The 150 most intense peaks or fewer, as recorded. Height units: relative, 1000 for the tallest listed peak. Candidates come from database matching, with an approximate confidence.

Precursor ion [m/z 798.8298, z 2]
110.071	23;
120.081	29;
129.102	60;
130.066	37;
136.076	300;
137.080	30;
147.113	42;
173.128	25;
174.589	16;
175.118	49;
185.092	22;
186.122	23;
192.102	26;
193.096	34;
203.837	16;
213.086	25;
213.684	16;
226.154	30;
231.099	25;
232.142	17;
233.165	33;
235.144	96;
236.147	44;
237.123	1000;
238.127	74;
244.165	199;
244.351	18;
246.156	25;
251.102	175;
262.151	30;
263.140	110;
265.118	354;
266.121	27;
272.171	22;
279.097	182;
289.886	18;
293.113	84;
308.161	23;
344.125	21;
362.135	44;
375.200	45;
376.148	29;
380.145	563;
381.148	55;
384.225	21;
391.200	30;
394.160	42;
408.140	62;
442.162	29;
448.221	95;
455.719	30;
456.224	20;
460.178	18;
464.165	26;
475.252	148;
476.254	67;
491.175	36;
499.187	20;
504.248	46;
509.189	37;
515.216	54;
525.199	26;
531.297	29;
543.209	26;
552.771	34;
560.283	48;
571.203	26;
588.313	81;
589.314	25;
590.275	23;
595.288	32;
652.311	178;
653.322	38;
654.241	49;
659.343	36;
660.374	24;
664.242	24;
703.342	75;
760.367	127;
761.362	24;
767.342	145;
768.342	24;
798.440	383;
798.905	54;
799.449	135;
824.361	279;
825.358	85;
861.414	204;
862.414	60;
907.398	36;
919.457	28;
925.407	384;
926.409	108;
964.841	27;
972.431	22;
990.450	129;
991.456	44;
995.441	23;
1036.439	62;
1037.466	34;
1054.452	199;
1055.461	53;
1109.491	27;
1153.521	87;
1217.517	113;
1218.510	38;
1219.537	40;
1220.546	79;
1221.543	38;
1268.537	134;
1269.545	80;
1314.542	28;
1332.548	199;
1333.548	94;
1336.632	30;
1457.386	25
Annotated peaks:
m/z 147.11: y1 +K
m/z 244.17: y2 +P
m/z 391.20: y3 +M(+15.99)
m/z 448.22: y4 +G
m/z 595.29: y5 +F
m/z 652.31: y6 +G
m/z 767.34: y7 +N(+0.98)
m/z 824.36: y8 +G
m/z 925.41: y9 +T
m/z 1054.45: y10 +E
m/z 1217.52: y11 +Y
m/z 1332.55: y12 +D
m/z 265.12: b2 +TY
m/z 380.15: b3 +D
m/z 543.21: b4 +Y
m/z 129.10: y1-H2O
m/z 226.15: y2-H2O
m/z 384.23: y4-CH4SO
m/z 531.30: y5-CH4SO
m/z 588.31: y6-CH4SO
m/z 703.34: y7-CH4SO
m/z 760.37: y8-CH4SO
m/z 861.41: y9-CH4SO
m/z 907.40: y9-H2O
m/z 990.45: y10-CH4SO
m/z 1036.44: y10-H2O
m/z 1153.52: y11-CH4SO
m/z 1268.54: y12-CH4SO
m/z 1314.54: y12-H2O
m/z 362.14: b3-H2O
m/z 525.20: b4-H2O
m/z 654.24: b5-H2O
m/z 237.12: a2
m/z 515.22: a4
m/z 213.09: internal ET-H2O
m/z 231.10: internal ET
m/z 251.10: internal YD-CO
m/z 279.10: internal YD
m/z 293.11: internal YE
m/z 376.15: internal YET-H2O
m/z 394.16: internal YET
m/z 408.14: internal DYE
m/z 442.16: internal YDY
m/z 509.19: internal DYET
m/z 571.20: internal YDYE
m/z 120.08: immonium F
m/z 136.08: immonium Y
m/z 137.08: immonium Y isotope
m/z 238.13: a2 isotope
m/z 266.12: b2 isotope
m/z 381.15: b3 isotope
m/z 589.31: y6-CH4SO isotope
m/z 768.34: y7 isotope
m/z 825.36: y8 isotope
m/z 862.41: y9-CH4SO isotope
m/z 926.41: y9 isotope
m/z 991.46: y10-CH4SO isotope
m/z 1055.46: y10 isotope
m/z 1218.51: y11 isotope
m/z 1269.55: y12-CH4SO isotope
m/z 1333.55: y12 isotope
Sequence: TYDYETGN(+0.98)GFGM(+15.99)PK
Confidence: 99%
Calculated mass: 1595.6450 Da; Error: +0.0 ppm; Intensity explained: 74%; Observed mass: 1595.645 Da

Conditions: Derived from Arabidopsis thaliana. The sample: material: seedlings; time: 8 days growth, 6 h biotin labelling; medium: liquid medium; extract: streptavidin-purified biotinylated proteins, on-bead trypsin digest. Proteins were cut into peptides with trypsin. MS used: Q Exactive Plus.